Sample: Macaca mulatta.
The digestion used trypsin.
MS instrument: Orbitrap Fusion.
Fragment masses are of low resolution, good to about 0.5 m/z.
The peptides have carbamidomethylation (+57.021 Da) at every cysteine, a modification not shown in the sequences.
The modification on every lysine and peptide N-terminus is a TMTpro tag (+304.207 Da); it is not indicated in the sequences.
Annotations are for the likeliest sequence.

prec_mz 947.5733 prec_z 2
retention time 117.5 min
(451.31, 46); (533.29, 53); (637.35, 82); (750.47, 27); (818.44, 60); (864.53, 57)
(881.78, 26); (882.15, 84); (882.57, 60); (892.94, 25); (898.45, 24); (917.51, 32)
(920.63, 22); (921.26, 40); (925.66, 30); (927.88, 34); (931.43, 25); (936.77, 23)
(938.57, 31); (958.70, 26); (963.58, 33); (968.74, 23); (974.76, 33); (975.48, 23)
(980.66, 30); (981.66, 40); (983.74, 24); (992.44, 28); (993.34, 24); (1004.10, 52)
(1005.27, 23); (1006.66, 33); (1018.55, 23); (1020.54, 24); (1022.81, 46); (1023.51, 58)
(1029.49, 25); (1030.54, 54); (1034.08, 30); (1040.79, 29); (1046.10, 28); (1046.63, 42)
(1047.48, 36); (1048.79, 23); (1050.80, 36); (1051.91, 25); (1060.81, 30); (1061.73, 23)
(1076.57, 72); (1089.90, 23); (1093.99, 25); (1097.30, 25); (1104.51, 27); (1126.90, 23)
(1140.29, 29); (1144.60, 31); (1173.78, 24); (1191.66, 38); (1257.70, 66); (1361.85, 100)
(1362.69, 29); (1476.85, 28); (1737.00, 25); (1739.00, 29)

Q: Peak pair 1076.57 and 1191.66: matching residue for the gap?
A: The distance between the peaks is 115.09, which fits the residue mass of aspartate (D), 115.03.

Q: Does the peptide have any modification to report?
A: No reportable modification.

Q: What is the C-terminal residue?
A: K, that is, lysine.

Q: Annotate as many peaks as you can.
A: 451.31 [y1], 637.35 [y2], 750.47 [y3], 864.53 [y4], 963.58 [y5], 1076.57 [y6], 1191.66 [y7], 1361.85 [y9], 1476.85 [y10], 533.29 [b2], 818.44 [b5], 931.43 [b6], 1030.54 [b7], 1144.60 [b8], 1257.70 [b9], 938.57 [parent-H2O^2+], 1362.69 [y9 M+1]

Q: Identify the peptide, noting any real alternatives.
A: LDGLDLVNIWK (0.99)

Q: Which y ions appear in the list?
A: y1, y2, y3, y4, y5, y6, y7, y9 and y10.